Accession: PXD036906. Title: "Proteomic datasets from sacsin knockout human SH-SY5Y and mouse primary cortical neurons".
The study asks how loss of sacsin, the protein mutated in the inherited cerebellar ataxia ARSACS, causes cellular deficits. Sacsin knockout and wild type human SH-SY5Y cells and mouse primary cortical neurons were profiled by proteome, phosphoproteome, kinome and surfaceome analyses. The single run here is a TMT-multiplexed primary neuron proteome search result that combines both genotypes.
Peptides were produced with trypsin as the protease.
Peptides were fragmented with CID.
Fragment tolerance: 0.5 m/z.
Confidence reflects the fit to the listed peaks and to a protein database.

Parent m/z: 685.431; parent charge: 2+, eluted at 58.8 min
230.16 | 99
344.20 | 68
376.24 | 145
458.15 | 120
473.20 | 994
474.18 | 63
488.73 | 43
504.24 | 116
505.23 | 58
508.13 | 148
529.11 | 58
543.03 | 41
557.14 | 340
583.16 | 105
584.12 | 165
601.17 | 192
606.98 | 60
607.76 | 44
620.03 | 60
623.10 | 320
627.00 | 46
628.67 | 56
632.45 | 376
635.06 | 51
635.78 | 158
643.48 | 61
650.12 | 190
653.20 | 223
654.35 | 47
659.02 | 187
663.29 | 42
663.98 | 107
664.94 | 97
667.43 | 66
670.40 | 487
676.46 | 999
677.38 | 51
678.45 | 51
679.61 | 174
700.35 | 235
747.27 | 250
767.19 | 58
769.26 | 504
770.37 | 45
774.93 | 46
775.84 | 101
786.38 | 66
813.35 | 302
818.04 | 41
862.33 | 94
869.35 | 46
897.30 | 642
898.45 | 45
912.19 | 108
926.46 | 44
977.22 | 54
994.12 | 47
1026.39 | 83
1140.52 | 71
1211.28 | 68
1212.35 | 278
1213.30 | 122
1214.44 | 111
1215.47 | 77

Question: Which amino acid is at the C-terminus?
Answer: Lysine, i.e. K.

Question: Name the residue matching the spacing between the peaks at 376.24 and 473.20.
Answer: Subtraction gives 96.96, which matches the residue mass of proline (P) (97.05).

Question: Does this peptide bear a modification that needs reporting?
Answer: Yes. To report: a TMT 6/10/11-plex tag on the N-terminus and a TMT 6/10/11-plex tag on K8.

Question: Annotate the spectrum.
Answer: 376.24 y1; 473.20 y2; 601.17 y3; 700.35 y4; 813.35 y5; 1026.39 y7; 344.20 b1; 458.15 b2; 557.14 b3; 670.40 b4; 769.26 b5; 897.30 b6; 583.16 y3-18; 584.12 y3-17; 653.20 b4-17; 529.11 a3; 869.35 a6; 676.46 precursor-18(2+); 474.18 y2+i; 654.35 b4-17+i; 770.37 b5+i; 898.45 b6+i

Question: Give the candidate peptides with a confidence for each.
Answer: [+229.1629]-NNVLVQPK[+229.1629]
Assignment confidence: 99%

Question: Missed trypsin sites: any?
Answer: Zero missed sites.

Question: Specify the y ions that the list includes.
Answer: y1, y2, y3, y4, y5 and y7.